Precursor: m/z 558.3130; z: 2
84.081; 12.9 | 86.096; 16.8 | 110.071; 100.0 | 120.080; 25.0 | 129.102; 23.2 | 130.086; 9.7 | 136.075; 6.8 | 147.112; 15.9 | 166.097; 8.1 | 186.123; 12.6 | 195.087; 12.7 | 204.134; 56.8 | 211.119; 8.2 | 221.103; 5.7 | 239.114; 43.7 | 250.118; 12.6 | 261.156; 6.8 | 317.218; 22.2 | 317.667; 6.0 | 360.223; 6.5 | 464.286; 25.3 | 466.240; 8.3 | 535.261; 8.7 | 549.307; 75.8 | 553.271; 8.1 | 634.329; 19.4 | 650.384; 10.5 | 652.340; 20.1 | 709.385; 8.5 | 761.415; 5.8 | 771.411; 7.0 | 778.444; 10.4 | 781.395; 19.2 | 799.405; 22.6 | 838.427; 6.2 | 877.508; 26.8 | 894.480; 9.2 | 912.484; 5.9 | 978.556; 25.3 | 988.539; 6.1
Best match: HTVQSVFLGK, 0.99
Chemical formula: C51H82N14O14 | Calculated mass: 1114.6135 Da | Explained intensity: 90% | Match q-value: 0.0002
Interpreted peaks:
imm(K-NH3) 84.081
imm(L/I) 86.096
imm(H) 110.071
imm(F) 120.080
y1-H2O 129.102
y1-NH3 130.086
y1 147.112
y2-H2O 186.123
y2 204.134
a2 211.119
b2-H2O 221.103
b2 239.114
y3 317.218
b6-H2O++ 317.667
y4 464.286
b4 466.240
b5-H2O 535.261
precursor-H2O++ 549.307
b5 553.271
b6-H2O 634.329
y6 650.384
b6 652.340
y7-NH3 761.415
a7 771.411
y7 778.444
b7-H2O 781.395
b7 799.405
y8 877.508
b8-H2O 894.480
b8 912.484
y9 978.556

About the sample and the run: The sample under study is from Arabidopsis thaliana. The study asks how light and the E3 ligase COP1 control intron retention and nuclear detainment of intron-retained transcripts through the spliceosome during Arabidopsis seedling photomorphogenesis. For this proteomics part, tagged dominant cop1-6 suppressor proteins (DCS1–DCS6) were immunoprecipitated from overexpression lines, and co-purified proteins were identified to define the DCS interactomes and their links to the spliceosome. Conditions of this sample: genotype: DCS3 overexpression (HA tag); treatment: immunoprecipitation bait DCS3 (HA tag). The peptides come from proteins digested with trypsin. Acquisition details: instrument Orbitrap Fusion, fragmentation HCD.